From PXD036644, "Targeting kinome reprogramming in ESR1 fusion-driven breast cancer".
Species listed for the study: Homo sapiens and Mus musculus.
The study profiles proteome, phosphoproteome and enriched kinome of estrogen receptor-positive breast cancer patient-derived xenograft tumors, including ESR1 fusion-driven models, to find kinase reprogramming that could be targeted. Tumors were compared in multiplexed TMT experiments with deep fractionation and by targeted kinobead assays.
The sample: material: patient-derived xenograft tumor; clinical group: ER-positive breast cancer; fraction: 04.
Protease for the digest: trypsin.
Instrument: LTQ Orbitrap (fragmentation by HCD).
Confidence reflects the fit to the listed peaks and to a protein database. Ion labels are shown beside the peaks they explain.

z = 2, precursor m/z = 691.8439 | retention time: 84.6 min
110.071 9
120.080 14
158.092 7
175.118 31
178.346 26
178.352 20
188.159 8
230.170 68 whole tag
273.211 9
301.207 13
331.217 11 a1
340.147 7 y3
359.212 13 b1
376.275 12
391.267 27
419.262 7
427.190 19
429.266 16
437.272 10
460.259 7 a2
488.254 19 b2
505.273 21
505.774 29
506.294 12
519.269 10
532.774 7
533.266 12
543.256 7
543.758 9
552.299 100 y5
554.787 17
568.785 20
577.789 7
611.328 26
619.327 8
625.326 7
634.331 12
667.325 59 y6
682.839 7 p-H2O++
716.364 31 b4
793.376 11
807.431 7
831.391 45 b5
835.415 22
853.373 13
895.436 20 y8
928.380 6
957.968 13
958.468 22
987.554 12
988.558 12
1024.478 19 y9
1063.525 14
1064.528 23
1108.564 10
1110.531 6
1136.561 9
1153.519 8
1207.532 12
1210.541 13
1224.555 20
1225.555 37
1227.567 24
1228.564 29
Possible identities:
- (+229.16)-EELDDVIALD with a sodium ion in place of a proton (+21.982 Da) (unlocalised) (0.90)
Protein match: SUMO-activating enzyme subunit 2 (UBA2, Q9UBT2); Position in protein: 631-640; Measured neutral mass: 1381.673 Da